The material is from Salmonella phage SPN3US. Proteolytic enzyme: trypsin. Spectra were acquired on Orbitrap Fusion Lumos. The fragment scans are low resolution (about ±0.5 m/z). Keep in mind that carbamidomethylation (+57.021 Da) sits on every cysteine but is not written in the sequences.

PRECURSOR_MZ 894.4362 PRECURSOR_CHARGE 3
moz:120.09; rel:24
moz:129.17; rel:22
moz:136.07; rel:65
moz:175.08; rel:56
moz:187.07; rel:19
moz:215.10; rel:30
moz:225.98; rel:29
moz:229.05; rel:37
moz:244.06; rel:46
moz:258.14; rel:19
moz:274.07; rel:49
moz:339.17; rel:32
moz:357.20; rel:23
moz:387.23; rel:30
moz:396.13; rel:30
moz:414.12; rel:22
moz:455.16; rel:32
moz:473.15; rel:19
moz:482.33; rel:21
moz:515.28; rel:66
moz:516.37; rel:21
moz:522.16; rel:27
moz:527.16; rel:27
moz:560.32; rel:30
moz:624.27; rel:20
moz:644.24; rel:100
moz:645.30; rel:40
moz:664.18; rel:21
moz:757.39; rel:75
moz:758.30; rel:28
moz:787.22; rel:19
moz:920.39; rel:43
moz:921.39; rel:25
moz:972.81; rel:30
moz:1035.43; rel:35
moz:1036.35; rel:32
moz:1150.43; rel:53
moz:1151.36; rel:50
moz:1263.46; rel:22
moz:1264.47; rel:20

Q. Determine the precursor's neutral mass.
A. Evaluating 3 × (m/z − 1.00728) gives 2680.287 Da.

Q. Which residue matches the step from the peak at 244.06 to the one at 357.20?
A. The match is leucine or isoleucine (L/I): gap 113.14, residue mass 113.08.

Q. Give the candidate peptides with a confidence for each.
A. ENLGIDYQDAAVELDDYIEQIVR
Assignment confidence: 99%

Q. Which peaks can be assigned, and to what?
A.
imm Y 136.07
y1 175.08
b2-H2O 225.98
b2 244.06
y4^2+ 258.14
y2 274.07
b3 357.20
y3 387.23
b4-H2O 396.13
b4 414.12
y4 515.28
y4 isotope 516.37
b5 527.16
b10^2+ 560.32
b6-H2O 624.27
y5 644.24
y6 757.39
y6 isotope 758.30
b7-H2O 787.22
y7 920.39
y7 isotope 921.39
y8 1035.43
y9 1150.43
y10 1263.46
y10 isotope 1264.47

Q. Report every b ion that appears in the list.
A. b2, b3, b4, b5 and b10.

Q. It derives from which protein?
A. Uncharacterized protein (SPN3US_0012, G5DEA5), residues 20 to 42.

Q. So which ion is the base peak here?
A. The peak at m/z 644.24 comes from y5, that is, the last 5 residues (EQIVR), charge 1+.

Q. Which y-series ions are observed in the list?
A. y1, y2, y3, y4, y5, y6, y7, y8, y9 and y10.